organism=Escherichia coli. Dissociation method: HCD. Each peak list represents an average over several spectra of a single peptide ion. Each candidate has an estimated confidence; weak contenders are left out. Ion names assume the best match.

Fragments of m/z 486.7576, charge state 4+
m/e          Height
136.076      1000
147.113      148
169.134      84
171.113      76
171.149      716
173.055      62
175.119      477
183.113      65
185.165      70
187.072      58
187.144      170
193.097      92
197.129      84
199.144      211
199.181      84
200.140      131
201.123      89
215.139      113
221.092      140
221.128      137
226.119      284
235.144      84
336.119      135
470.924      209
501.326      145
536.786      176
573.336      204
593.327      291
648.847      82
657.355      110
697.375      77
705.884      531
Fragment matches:
175.119: y1+ +R
501.326: y4+ +AVR
536.786: y9++
593.327: y10++ +L
657.355: y11++ +Q
705.884: y12++ +P
470.924: y12+++
199.144: b2+ +VV
648.847: y11-NH3++
697.375: y12-NH3++
171.149: a2+
171.113: internal AV
173.055: internal GD
187.072: internal DA
187.144: internal LT-CO
193.097: internal YG-CO
197.129: internal LT-H2O
215.139: internal LT
221.092: internal YG
226.119: internal PQ
336.119: internal YGD
136.076: immonium Y
First choice: VVYGDPQLTAHFDAVRR
Certainty: strong
Competing matches: -
Modified residues: none | Explained intensity: 83% | Organism: Escherichia coli